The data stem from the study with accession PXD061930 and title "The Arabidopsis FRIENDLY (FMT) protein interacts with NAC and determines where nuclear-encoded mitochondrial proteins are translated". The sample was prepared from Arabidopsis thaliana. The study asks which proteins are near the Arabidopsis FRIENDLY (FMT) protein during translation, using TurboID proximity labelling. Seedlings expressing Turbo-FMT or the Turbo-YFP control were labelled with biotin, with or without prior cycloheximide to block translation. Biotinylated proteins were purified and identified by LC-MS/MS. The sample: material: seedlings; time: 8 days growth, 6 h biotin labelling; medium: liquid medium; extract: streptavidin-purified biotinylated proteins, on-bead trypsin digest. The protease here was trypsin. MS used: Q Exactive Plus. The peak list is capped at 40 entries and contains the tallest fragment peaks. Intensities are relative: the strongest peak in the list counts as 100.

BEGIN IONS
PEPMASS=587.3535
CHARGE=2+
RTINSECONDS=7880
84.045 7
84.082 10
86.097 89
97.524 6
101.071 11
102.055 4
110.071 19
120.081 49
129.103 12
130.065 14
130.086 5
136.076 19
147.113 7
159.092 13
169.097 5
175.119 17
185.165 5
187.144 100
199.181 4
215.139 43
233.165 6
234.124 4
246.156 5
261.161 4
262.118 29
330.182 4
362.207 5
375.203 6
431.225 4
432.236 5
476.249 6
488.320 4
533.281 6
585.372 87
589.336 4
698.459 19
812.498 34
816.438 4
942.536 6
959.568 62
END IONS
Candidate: TLFNLPSIIR (prob. 0.99)
PTMs: none | Formula: C55H92N14O14 | Share of listed intensity explained: 77% | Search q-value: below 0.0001 | Precursor neutral mass: 1172.692 Da | Stretches of unproven order: T1-L2, S7-I9
Marked peaks: 175.119 y1, 488.320 y4, 585.372 y5, 698.459 y6, 812.498 y7, 959.568 y8, 215.139 b2, 362.207 b3, 476.249 b4, 589.336 b5, 942.536 y8-17, 187.144 a2, 233.165 LF-28 internal, 234.124 FN-28 internal, 261.161 LF internal, 262.118 FN internal, 375.203 LFN internal, 86.097 immonium L/I, 120.081 immonium F